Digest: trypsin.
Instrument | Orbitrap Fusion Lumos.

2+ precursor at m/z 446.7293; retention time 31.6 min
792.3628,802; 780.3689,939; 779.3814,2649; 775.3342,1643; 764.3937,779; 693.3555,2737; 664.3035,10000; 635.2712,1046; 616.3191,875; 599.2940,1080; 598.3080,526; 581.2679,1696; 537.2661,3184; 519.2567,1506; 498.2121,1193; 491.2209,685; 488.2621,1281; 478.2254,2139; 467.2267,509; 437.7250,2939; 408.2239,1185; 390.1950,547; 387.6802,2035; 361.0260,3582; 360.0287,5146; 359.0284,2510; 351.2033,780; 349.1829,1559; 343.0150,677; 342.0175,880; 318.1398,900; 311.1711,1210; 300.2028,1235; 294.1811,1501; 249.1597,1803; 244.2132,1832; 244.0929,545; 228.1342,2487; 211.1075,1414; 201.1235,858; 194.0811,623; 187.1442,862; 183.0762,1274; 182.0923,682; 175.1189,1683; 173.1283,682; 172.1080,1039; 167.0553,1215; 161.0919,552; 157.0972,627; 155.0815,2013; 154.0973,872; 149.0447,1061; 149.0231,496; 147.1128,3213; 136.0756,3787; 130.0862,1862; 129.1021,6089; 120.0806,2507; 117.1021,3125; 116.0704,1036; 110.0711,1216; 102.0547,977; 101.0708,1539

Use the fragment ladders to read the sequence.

A precursor at m/z 446.7293 with charge 2+ means a neutral mass of 891.444 Da.

Take water plus a proton (19.018) as the start and read the y series from the C-terminus:
y1 147.1128: +128.0950 = K
y2 294.1811: +147.0683 = F
y3 408.2239: +114.0428 = N
y4 537.2661: +129.0422 = E
y ion 693.3555: +156.0894 = a gap, perhaps R, or G + V
y ion 764.3937: +71.0382 = A
Step from the final y ion to the whole peptide (MH+): 128.06 = Q

The steps fix QA[156.0894]ENFK, where a mass stands for residues that they leave open.

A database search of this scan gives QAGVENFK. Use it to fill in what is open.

156.0894: GV, 156.090 by calculation
Its calculated mass is 891.445 Da, and the precursor gives 891.444.

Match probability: 99%
Fragment matches: a(1) = 101.07, E immonium = 102.05, F immonium = 120.08, y(1)-18 = 129.10, y(1)-17 = 130.09, y(1) = 147.11, a(2) = 172.11, b(2)-18 = 182.09, b(2)-17 = 183.08, y(2) = 294.18, y(3) = 408.22, p-18(2+) = 437.73, b(5)-18 = 467.23, y(4)-18 = 519.26, y(4) = 537.27, b(6)-18 = 581.27, y(6) = 693.36, y(7) = 764.39
Likely also present: VQWESSR, charge 2, m/z 446.22; its peaks: y(1) = 175.12, b(2) = 228.13, y(3) = 349.18, y(4) = 478.23, y(5) = 664.30, y(6) = 792.36